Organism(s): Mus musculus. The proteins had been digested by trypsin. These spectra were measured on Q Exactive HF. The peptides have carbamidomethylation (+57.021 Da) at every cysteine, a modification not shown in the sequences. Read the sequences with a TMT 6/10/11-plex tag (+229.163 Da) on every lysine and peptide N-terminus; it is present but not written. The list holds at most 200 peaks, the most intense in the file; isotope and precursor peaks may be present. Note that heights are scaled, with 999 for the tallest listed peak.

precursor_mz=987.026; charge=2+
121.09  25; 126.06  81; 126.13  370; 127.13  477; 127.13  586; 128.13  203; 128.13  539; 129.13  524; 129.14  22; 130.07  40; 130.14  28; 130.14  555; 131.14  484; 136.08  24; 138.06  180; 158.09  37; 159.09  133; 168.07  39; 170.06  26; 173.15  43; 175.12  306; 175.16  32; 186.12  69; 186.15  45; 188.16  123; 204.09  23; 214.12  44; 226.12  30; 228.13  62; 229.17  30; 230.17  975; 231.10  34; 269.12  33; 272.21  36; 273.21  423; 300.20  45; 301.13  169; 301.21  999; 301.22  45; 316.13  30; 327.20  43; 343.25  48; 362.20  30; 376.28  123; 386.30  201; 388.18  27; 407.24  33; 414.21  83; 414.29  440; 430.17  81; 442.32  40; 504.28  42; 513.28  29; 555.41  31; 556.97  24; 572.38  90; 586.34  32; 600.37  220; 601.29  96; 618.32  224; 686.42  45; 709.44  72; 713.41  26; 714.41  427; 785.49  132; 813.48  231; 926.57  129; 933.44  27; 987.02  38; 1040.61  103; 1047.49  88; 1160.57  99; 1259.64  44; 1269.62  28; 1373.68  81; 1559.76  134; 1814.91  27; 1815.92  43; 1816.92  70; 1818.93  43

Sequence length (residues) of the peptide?
Its length is 14 residues.

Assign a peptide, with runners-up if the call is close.
  AIWNVINWENVTER: 0.99

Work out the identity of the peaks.
126.13 reporter ion, 127.13 reporter ion, 127.13 reporter ion, 128.13 reporter ion, 128.13 reporter ion, 129.13 reporter ion, 129.14 reporter ion, 130.14 reporter ion, 130.14 reporter ion, 131.14 reporter ion, 158.09 y1-NH3, 159.09 imm W, 175.12 y1, 186.12 int NV-CO, 214.12 int NV, 228.13 int IN, 230.17 tag ion, 231.10 int TE, 273.21 a1, 301.13 int WN, 301.21 b1, 316.13 int WE, 327.20 int NVI, 386.30 a2, 388.18 y3-NH3, 414.21 int IWN, 414.29 b2, 430.17 int NWE, 504.28 y4, 513.28 int IWNV, 572.38 a3, 600.37 b3, 601.29 y5-NH3, 618.32 y5, 686.42 a4, 714.41 b4, 785.49 a5, 813.48 b5, 926.57 b6, 933.44 y7, 987.02 prec²⁺, 1040.61 b7, 1047.49 y8, 1160.57 y9, 1259.64 y10, 1373.68 y11, 1559.76 y12